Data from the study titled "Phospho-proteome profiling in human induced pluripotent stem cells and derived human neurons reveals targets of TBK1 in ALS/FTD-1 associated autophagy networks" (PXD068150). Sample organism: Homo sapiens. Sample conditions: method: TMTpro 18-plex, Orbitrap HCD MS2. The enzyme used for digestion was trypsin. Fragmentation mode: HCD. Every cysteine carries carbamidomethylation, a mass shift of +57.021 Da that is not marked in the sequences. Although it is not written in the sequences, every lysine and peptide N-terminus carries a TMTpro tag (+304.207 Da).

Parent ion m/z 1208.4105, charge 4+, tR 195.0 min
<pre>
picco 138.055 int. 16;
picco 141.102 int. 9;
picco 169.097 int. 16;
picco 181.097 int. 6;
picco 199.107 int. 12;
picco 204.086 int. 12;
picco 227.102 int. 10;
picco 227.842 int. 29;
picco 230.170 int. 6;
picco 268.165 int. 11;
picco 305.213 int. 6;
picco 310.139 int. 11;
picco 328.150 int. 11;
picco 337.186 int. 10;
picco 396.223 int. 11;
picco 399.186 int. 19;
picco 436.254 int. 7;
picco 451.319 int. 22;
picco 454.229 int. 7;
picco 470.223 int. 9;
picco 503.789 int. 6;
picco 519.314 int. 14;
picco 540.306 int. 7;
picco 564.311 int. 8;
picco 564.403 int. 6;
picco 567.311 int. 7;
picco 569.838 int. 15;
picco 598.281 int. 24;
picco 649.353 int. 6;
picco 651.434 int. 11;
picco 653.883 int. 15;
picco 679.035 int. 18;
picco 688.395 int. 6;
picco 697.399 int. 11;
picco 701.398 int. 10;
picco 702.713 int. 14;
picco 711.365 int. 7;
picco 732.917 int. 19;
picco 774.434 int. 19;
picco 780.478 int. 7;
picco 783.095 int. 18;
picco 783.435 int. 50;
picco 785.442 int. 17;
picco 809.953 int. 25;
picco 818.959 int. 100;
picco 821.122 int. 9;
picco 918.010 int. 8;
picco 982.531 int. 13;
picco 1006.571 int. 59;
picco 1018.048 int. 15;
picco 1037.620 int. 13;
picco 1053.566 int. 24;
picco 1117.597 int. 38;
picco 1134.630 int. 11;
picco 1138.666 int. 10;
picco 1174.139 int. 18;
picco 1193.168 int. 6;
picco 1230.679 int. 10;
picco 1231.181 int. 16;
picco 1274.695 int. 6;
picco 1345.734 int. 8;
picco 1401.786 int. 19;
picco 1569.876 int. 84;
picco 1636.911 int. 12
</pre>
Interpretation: QKGDTPASATAPTEAAQIISAAGDTLSVPAPAVQPEESLK
How sure: secure, 99%
Molecular formula: C192[13C]21H352N48[15N]6O71; Calculated monoisotopic mass: 4829.6120 Da; Precursor mass error: +0.2 ppm; Intensity explained: 84%; Bond coverage: 22 of 39; Protein: MICOS complex subunit MIC60 (IMMT, Q16891); Protein positions: 131-170; Organism: Homo sapiens; Measured neutral mass: 4829.613 Da; Order not fixed by the main ion series: Q1-D4, P6-A7, P12-T13, S20-V28, P29-A30, P31-V33, P35-E36
Fragment matches:
mz,ion
141.102,int. PA-CO
169.097,int. PA
181.097,int. TP-H2O
199.107,int. TP
227.102,int. PE
268.165,int. VPA
305.213,whole tag
310.139,int. PTE-H2O
328.150,int. PTE
337.186,int. PAPA
396.223,int. PAVQ
399.186,int. APTE
436.254,int. PAPAV
451.319,y1
454.229,int. VQPE
470.223,int. PTEAA
503.789,y6^2+
519.314,b4^2+
564.311,int. PAPAVQ
564.403,y2
569.838,b5^2+
598.281,int. PTEAAQ
651.434,y3
653.883,b7^2+
688.395,b8-H2O^2+
697.399,b8^2+
701.398,y10^2+
732.917,b9^2+
774.434,b10-H2O^2+
780.478,y4
783.435,b10^2+
785.442,y12^2+
809.953,b11-H2O^2+
818.959,b11^2+
918.010,b13^2+
982.531,b14^2+
1006.571,y6
1018.048,b15^2+
1037.620,b4
1053.566,b16^2+
1117.597,b17^2+
1134.630,y7
1138.666,b5
1174.139,b18^2+
1230.679,b19^2+
1231.181,b19^2+ iso1
1401.786,y10
1569.876,y12
1636.911,b11